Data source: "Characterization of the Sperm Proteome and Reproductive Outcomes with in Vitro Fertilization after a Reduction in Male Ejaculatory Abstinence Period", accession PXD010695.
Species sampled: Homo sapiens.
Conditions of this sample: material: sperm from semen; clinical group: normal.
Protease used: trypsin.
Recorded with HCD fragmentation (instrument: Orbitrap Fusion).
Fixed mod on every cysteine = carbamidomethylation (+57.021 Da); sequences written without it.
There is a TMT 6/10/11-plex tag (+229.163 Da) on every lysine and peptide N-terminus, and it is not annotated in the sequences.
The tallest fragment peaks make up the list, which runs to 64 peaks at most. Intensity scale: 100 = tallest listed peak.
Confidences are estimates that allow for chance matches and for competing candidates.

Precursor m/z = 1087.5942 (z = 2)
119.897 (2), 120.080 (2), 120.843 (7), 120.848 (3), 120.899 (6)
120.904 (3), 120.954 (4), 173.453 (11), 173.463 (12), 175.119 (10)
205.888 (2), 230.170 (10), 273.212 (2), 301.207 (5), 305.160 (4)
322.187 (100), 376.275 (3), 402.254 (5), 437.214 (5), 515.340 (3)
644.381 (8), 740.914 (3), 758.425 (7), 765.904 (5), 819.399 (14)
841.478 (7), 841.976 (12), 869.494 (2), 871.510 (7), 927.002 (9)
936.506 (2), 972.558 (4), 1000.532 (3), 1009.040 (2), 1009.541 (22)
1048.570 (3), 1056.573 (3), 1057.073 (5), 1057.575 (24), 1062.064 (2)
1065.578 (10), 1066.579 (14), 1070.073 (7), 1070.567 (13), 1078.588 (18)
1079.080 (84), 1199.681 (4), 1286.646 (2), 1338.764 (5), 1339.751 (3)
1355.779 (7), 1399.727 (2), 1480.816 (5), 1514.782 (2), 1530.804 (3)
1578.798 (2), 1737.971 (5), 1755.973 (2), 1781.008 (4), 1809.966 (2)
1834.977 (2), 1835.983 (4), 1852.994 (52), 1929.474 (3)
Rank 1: ATLENITNLRPVGEDFR, high, 99%
Monoisotopic mass: 2173.1694 Da
Explained intensity: 68%
Bond coverage: 12 of 16
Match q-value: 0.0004
Protein: CXXC motif containing zinc binding protein (CZIB, Q9NWV4)
Species: Homo sapiens
Residues whose order the peaks leave open: N8-L9, P11-E14
Fragment ions:
| m/z | ion |
|---|---|
| 120.080 | Imm-F |
| 175.119 | y1 |
| 230.170 | whole tag |
| 273.212 | a1 |
| 301.207 | b1 |
| 305.160 | y2-NH3 |
| 322.187 | y2 |
| 402.254 | b2 |
| 437.214 | y3 |
| 515.340 | b3 |
| 644.381 | b4 |
| 758.425 | b5 |
| 765.904 | y13^2 |
| 819.399 | y7 |
| 869.494 | b14^2 |
| 871.510 | b6 |
| 927.002 | b15^2 |
| 972.558 | b7 |
| 1000.532 | b16^2 |
| 1070.567 | y9-H2O |
| 1078.588 | prec-H2O^2 |
| 1079.080 | prec-NH3^2 |
| 1199.681 | b9 |
| 1286.646 | y11-NH3 |
| 1338.764 | b10-NH3 |
| 1355.779 | b10 |
| 1399.727 | y12-NH3 |
| 1530.804 | y13 |
| 1737.971 | b14 |
| 1834.977 | b15-H2O |
| 1835.983 | b15-NH3 |
| 1852.994 | b15 |